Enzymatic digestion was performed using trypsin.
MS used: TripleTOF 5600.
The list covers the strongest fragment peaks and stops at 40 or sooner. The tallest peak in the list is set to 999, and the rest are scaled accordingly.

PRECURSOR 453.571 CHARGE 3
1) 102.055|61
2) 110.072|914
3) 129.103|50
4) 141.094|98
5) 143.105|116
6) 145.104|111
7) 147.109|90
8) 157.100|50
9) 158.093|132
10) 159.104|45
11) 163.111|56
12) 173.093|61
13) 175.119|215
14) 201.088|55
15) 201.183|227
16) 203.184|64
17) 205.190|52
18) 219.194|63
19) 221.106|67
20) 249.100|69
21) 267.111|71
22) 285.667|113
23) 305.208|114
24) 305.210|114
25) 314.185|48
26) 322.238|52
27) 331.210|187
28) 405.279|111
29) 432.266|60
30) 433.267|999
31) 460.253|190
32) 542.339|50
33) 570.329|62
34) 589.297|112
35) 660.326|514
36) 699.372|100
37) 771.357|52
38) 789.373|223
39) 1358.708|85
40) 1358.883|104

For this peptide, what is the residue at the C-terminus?
R, that is, arginine.

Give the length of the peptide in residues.
Peptide length = 9 residues.

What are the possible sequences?
1. [iTRAQ8plex]-QHEAEEGVR | 99%

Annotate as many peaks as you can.
m/z 102.055: imm E
m/z 110.072: imm H
m/z 158.093: y1-NH3
m/z 173.093: int EA-CO
m/z 175.119: y1
m/z 201.088: int EA
m/z 249.100: int HE-H2O
m/z 267.111: int HE
m/z 285.667: b2^2
m/z 314.185: y3-NH3
m/z 331.210: y3
m/z 405.279: a1
m/z 433.267: b1
m/z 460.253: y4
m/z 542.339: a2
m/z 570.329: b2
m/z 589.297: y5
m/z 660.326: y6
m/z 699.372: b3
m/z 771.357: y7-H2O
m/z 789.373: y7

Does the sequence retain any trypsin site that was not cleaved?
None were missed.